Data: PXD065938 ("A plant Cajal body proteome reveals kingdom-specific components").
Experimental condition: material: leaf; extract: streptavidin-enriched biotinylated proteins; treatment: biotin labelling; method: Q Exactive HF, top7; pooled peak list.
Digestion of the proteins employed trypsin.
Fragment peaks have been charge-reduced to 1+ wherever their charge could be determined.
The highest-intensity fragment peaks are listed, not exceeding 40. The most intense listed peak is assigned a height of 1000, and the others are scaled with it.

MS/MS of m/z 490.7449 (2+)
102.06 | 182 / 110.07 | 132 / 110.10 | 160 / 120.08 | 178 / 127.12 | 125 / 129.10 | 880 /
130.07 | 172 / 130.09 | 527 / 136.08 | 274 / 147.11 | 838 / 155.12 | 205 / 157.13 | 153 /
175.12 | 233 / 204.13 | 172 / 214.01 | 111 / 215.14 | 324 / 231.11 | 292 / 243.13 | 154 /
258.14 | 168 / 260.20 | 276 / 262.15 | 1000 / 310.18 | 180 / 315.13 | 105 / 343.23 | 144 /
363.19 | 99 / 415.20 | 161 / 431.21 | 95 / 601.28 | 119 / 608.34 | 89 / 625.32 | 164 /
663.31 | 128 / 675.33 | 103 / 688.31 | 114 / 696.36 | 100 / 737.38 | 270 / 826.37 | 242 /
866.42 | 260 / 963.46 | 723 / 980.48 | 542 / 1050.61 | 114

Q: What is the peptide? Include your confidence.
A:
- [Delta:H(2)C(2)]-KYNWSEK: 90%

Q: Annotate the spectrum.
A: imm E (102.06); a1 (127.12); y1-H2O (129.10); y1-NH3 (130.09); imm Y (136.08); y1 (147.11); b1 (155.12); y2-H2O (258.14); y3 (363.19); b3-NH3 (415.20); b4-NH3 (601.28); y5 (663.31); b5-NH3 (688.31); y6 (826.37); precursor (980.48)